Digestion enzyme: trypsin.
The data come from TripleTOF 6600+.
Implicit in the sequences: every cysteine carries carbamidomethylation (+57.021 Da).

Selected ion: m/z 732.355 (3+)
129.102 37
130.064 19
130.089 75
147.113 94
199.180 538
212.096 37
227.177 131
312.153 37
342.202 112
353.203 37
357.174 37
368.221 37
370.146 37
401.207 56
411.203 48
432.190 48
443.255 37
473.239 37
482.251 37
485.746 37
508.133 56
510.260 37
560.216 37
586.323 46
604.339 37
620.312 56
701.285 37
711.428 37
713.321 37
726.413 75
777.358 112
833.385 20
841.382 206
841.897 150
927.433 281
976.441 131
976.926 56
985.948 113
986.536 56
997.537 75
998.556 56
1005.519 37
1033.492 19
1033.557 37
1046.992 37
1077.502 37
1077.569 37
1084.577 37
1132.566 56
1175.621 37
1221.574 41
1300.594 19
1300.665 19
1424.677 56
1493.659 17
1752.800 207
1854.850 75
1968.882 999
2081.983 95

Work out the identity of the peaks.
y1 +K: 147.11
y6: 604.34
y10: 1132.57
y12 +YE: 1424.68
y13++ +E: 777.36
y14++ +Q: 841.38
y15 +A: 1752.80
y16++ +T: 927.43
y17 +D: 1968.88
y18 +I: 2081.98
b2 +LI: 227.18
b3 +D: 342.20
b4 +T: 443.26
y1-H2O: 129.10
y1-NH3: 130.09
y6-H2O: 586.32
y17-NH3++: 976.44
a2: 199.18
int(IDTA): 401.21

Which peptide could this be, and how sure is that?
LIDTAQEYENERETGEGIK
Estimated probability: 99%